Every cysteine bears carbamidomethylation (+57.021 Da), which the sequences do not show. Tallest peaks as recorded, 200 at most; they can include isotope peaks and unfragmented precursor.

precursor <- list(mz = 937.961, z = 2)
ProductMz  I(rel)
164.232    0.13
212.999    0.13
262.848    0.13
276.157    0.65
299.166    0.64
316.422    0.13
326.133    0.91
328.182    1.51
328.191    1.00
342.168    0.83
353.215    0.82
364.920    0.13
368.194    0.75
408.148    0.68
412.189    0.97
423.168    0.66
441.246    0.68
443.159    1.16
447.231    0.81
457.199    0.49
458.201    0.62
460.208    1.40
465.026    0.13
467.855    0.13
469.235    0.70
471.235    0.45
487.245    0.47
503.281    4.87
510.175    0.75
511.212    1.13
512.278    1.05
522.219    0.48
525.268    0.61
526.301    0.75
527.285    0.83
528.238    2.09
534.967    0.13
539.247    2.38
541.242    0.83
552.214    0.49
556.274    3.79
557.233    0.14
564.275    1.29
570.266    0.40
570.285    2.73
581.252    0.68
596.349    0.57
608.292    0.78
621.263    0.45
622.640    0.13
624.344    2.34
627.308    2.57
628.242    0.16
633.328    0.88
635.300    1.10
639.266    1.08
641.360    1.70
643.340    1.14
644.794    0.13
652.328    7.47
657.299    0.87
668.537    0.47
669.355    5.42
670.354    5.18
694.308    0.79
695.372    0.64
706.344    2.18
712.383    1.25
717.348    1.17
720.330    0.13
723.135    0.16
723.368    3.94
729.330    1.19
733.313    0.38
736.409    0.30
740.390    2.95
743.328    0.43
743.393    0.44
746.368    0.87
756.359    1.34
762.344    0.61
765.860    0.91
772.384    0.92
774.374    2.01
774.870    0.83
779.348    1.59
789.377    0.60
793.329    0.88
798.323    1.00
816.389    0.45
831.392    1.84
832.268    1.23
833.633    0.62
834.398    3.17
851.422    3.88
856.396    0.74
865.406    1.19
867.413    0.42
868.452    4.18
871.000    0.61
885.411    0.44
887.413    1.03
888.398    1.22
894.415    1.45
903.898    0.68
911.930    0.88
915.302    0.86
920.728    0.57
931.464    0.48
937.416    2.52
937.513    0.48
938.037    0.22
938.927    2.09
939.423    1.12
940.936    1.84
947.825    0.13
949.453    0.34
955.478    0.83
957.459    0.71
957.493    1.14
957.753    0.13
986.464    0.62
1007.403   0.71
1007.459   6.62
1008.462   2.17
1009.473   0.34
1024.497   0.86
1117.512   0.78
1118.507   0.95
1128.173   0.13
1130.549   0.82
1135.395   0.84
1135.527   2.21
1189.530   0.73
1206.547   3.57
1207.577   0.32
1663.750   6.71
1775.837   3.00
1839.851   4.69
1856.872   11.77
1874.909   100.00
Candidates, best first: {"VLDNNLAQSSSNENLEK": "99%"}
Mods: none
Elemental formula: C76H127N23O32
Calculated monoisotopic mass: 1873.9017 Da
Bond coverage: 11 of 16
Protein: Nuclear rim protein 1 (NUR1, Q12066)
Species: Saccharomyces cerevisiae
Order taken from the database: L2-D3, N12-E13, N14-L15, E16-K17
Identified fragments: 276.157 is y2, 328.191 is b3, 503.281 is y4, 539.247 is b5-17, 556.274 is b5, 641.360 is a6, 652.328 is b6-17, 669.355 is b6, 717.348 is y13(2+), 723.368 is b7-17, 729.330 is y6-17, 740.390 is b7, 746.368 is y6, 765.860 is y14-17(2+), 774.374 is y14(2+), 774.870 is y14(2+) iso1, 816.389 is y7-17, 851.422 is b8-17, 868.452 is b8, 955.478 is b9, 1007.459 is y9, 1008.462 is y9 iso1, 1009.473 is y9 iso2, 1024.497 is b10-18, 1117.512 is y10-18, 1118.507 is y10-17, 1135.527 is y10, 1189.530 is y11-17, 1206.547 is y11, 1775.837 is y16, 1874.909 is parent

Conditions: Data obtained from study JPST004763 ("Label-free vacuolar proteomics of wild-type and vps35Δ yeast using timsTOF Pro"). The origin of the sample is Saccharomyces cerevisiae. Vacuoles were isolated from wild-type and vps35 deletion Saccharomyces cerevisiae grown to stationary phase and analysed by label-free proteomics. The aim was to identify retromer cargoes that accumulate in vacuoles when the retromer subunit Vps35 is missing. Recorded for this sample: strain: BY4741; material: isolated vacuoles; genotype: vps35 deletion; time: stationary phase. The digest was prepared with trypsin. Instrument used: timsTOF Pro.